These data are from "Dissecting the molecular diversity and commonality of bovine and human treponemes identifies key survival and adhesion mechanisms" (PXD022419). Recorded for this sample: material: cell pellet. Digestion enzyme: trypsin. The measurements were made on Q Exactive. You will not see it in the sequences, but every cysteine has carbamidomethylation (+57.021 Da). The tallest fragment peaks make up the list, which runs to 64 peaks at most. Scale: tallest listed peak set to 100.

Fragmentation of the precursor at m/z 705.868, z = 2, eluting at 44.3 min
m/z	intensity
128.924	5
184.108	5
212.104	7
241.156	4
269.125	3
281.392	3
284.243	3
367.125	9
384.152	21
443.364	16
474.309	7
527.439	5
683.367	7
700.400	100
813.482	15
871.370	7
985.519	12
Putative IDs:
1) VDPNGDIPEVTVR - 90%
PTMs: none | Chemical formula: C60H99N17O22 | Calculated monoisotopic mass: 1409.7151 Da | Explained intensity: 77% | Cleavages seen: 4 of 12 | Source protein: Ig-like domain-containing protein (HMPREF9195_01375, A0AA87TGB8) | Residues: 273-285 | Measured neutral mass: 1409.721 Da | Residues the ladder does not order: V1-N4, G5-D6, P8-E9, V10-R13
Peak annotations: internal-PN-CO 184.108, internal-PN 212.104, internal-PNG 269.125, internal-DPNG 384.152, y4 474.309, y6-NH3 683.367, y6 700.400, y7 813.482, y9 985.519